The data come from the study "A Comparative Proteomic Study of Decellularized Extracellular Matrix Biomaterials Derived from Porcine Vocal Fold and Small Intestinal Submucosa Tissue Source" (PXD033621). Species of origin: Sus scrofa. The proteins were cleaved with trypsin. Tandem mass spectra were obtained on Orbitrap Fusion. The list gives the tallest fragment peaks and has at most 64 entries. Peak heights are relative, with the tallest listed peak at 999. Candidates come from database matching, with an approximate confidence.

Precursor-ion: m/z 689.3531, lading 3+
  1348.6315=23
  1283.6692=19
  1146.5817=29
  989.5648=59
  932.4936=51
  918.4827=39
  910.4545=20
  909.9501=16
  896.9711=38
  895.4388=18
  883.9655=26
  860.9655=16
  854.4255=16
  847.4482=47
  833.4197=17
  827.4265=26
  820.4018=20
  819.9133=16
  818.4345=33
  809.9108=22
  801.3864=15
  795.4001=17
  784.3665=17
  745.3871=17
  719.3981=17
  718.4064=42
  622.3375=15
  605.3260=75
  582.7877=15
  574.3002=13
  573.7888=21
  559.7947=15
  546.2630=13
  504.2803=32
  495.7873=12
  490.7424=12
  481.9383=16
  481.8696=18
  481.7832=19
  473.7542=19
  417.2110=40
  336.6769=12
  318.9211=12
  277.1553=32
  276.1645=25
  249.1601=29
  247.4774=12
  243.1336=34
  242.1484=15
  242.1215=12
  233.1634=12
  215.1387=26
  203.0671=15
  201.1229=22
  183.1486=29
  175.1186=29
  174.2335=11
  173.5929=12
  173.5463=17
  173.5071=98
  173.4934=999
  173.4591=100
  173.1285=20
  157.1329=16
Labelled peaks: 175.1186 [y1], 203.0671 [b2], 504.2803 [y4], 605.3260 [y5], 718.4064 [y6], 818.4345 [y14-H2O^2], 827.4265 [y14^2], 847.4482 [y7], 883.9655 [y15^2], 918.4827 [y8], 932.4936 [y16^2], 1146.5817 [y10], 1283.6692 [y11], 1348.6315 [b12]
Suggested sequence: SDPIQELHDLAEITTLDR, probability 0.99
Theoretical neutral mass: 2065.0328 Da
Precursor error: +2.3 ppm
Measured neutral mass: 2065.037 Da
Stretches of unproven order: S1-D2, Q5-L7, D9-L10, T15-D17